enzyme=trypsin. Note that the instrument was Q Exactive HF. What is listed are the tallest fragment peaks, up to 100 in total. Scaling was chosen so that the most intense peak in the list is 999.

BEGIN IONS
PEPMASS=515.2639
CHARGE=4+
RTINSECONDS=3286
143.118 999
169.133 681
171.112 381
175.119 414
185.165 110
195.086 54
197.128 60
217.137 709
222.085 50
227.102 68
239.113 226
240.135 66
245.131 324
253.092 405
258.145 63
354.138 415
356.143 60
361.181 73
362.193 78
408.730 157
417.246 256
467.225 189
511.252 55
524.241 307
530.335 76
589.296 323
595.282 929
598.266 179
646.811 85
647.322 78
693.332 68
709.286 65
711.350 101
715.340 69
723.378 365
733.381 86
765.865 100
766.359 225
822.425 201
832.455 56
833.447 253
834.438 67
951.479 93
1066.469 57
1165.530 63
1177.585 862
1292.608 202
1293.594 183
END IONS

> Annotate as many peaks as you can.
y1 +R = 175.119 | y3 +AD = 361.181 | y4 +Y = 524.241 | y5 +A = 595.282 | y6 +K = 723.378 | y6(2+) = 362.193 | y8 +EV = 951.479 | y10 +PE = 1177.585 | y10(2+) = 589.296 | y11 +D = 1292.608 | y11(2+) = 646.811 | y12(2+) +H = 715.340 | y13(2+) +T = 765.865 | b2 +AV = 171.112 | a2 = 143.118 | internal LM-28 = 217.137 | internal PE = 227.102 | internal TH = 239.113 | internal LM = 245.131 | internal HD = 253.092 | internal THD = 354.138 | internal PEE = 356.143 | internal ITHD = 467.225

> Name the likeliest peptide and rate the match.
AVLMITHDPEEVKAYADR (0.99)

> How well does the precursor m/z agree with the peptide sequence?
Expected m/z 515.2636; deviation +0.6 ppm.